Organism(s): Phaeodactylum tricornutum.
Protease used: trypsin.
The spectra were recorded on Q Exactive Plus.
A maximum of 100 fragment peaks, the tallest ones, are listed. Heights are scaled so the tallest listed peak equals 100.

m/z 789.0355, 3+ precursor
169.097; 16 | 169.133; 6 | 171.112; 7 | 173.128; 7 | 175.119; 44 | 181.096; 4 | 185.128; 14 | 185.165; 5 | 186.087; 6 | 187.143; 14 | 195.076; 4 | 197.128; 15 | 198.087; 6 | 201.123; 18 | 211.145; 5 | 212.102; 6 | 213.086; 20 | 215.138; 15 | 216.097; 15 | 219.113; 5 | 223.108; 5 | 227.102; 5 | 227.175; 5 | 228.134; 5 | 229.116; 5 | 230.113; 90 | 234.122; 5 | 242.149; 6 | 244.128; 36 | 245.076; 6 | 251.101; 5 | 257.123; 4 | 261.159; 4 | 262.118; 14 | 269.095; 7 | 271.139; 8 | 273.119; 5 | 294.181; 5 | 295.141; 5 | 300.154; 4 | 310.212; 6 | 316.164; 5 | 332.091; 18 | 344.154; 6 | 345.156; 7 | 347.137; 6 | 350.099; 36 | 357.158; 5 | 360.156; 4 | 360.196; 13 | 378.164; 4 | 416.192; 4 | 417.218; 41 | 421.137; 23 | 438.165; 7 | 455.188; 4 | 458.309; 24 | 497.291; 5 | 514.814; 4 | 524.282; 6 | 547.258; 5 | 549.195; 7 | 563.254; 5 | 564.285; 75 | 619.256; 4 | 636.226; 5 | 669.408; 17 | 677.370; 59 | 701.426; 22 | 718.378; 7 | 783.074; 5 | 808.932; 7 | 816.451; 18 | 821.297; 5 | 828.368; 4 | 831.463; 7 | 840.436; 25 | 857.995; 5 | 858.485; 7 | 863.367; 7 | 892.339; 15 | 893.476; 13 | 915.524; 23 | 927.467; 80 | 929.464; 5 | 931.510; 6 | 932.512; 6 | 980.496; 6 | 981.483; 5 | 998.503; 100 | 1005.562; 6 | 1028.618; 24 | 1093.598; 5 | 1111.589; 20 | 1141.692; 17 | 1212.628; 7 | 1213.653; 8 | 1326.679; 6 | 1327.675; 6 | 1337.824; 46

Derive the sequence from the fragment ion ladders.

For the precursor at m/z 789.0355 in charge state 3+, the neutral mass is 2364.085 Da.

With water plus a proton (19.018) as the starting point, the y ladder from the C-terminus reads:
y1 175.119: +156.101 = R
y3 360.196: +185.077 = a gap, perhaps A + N, or G + Q
y4 417.218: +57.022 = G
y5 564.285: +147.067 = F
y6 677.370: +113.085 = L/I
y7 840.436: +163.066 = Y
y8 927.467: +87.031 = S
y9 998.503: +71.036 = A
y10 1111.589: +113.086 = L/I
y11 1212.628: +101.039 = T
y12 1326.679: +114.051 = N
From the last y ion up to MH+: 1038.41 = a gap, left open

b series, N-terminal end first, starting from the mass of a proton (1.007):
b ion 350.099: +349.092 = a gap, left open
b ion 421.137: +71.038 = A
b ion 549.195: +128.058 = Q
b ion 636.226: +87.031 = S
b ion 821.297: +185.071 = a gap, perhaps A + N, or G + Q
b ion 892.339: +71.042 = A

b 892.339 plus y 1326.679 differs from the neutral mass plus two protons by 147.08 = F

Together the steps give [349.092]AQS[185.071]AFNTLASYLFG[185.077]R, with each open stretch written as its mass. L is written for L/I.

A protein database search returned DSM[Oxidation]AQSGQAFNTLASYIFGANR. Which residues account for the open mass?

- DSM[Oxidation]: calculated 349.094, observed 349.092
- GQ: calculated 185.080, observed 185.071
- AN: calculated 185.080, observed 185.077
The peptide's calculated mass is 2364.080 Da.

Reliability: 99%
Peak identities:
y1	175.119
y3	360.196
y4	417.218
y5	564.285
y6	677.370
y7	840.436
y8	927.467
y9	998.503
y10	1111.589
y11	1212.628
y12	1326.679
b3	350.099
b4	421.137
b5	549.195
b6	636.226
b8	821.297
b9	892.339
y5-NH3	547.258
y9-H2O	980.496
y9-NH3	981.483
b3-H2O	332.091
int LA	185.128
int GQ	186.087
int TL-CO	187.143
int TL-H2O	197.128
int QS-H2O	198.087
int TL	215.138
int QS	216.097
int AF	219.113
int SY-CO	223.108
int FN-CO	234.122
int SY	251.101
int GQA	257.123
int IF	261.159
int FN	262.118
int QSG	273.119
int AQSG	344.154
int M[Oxidation]AQ	347.137
y12 13C	1327.675